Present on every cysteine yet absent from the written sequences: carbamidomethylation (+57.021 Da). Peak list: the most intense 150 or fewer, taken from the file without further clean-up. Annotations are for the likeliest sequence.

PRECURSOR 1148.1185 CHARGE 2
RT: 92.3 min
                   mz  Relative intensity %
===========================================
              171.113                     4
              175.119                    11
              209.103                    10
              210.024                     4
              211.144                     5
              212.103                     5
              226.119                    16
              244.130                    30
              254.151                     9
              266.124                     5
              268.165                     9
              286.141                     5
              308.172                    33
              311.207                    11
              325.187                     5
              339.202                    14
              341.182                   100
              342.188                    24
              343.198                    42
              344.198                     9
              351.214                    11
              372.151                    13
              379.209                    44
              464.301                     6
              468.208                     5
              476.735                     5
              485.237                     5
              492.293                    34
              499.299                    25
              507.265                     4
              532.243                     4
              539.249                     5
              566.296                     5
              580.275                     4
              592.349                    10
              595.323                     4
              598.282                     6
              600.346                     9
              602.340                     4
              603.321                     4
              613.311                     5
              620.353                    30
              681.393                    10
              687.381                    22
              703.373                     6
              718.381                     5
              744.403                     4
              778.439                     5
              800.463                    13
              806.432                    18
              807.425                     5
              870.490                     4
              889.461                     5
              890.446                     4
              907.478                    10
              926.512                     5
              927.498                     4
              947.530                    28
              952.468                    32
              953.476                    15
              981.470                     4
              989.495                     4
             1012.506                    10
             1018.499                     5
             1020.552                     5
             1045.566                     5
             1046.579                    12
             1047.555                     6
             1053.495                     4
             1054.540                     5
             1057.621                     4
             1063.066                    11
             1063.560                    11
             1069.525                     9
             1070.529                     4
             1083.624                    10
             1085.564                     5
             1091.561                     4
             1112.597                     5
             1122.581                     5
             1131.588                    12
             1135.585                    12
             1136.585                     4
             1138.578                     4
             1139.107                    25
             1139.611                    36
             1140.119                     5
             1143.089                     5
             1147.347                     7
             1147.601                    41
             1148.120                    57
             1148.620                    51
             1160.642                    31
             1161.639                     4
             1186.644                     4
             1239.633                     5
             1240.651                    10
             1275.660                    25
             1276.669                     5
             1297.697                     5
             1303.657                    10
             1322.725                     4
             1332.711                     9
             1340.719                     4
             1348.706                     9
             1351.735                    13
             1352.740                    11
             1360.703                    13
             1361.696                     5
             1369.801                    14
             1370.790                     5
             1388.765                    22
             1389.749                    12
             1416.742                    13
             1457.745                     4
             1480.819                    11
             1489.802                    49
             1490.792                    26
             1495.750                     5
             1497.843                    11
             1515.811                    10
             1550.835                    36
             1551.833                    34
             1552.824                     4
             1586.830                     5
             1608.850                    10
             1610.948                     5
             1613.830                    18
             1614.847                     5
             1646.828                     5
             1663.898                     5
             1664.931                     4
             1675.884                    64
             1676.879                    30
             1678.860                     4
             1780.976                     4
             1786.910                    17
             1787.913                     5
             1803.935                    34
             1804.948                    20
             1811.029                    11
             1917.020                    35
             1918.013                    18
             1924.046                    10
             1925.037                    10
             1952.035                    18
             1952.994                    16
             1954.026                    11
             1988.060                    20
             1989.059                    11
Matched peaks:
- y1, 175.119
- y4, 499.299
- y5, 600.346
- y6, 687.381
- y7, 800.463
- y8, 947.530
- y10, 1160.642
- y11, 1275.660
- y12, 1388.765
- y13, 1489.802
- y14, 1675.884
- y15, 1803.935
- y16, 1917.020
- y17, 1988.060
- y18++, 1063.066
- b2, 171.113
- b3, 308.172
- b4, 379.209
- b5, 492.293
- b6, 620.353
- b7, 806.432
- b8, 907.478
- b9, 1020.552
- b10, 1135.585
- b12, 1348.706
- b14, 1608.850
- y15-NH3, 1786.910
- y18-NH3++, 1054.540
- b6-H2O, 602.340
- b6-NH3, 603.321
- b8-H2O, 889.461
- b8-NH3, 890.446
- b15-NH3, 1678.860
- a4, 351.214
- a5, 464.301
- a7, 778.439
- precursor-H2O++, 1139.107
- precursor++, 1148.120
- int HA, 209.103
- int PN, 212.103
- int GHA, 266.124
- int STP, 286.141
- int PNL, 325.187
- y18++ isotope, 1063.560
- b10 isotope, 1136.585
- precursor-H2O++ isotope, 1139.611
- precursor-H2O++ 2nd isotope, 1140.119
- precursor++ isotope, 1148.620
- y10 isotope, 1161.639
- y11 isotope, 1276.669
- y13 isotope, 1490.792
- y14 isotope, 1676.879
- y15-NH3 isotope, 1787.913
- y15 isotope, 1804.948
- y16 isotope, 1918.013
- y17 isotope, 1989.059
Sequences that fit:
1. IGHALQWTLDNVFLSTPNLR (prob. 99%)
Formula: C105H163N29O29
Theoretical neutral mass: 2294.2172 Da
Precursor mass error: +2.3 ppm
Explained intensity: 51%
Observed mass: 2294.222 Da

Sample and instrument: The sample under study is from Homo sapiens. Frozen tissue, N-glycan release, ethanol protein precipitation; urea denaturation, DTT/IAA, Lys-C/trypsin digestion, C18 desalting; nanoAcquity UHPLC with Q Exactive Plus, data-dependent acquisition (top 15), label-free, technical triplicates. Sample conditions: material: lung tissue; clinical group: lung adenocarcinoma tumor; method: nanoLC-MS/MS, Q Exactive Plus, data-dependent, label-free. Which fragmentation method? HCD.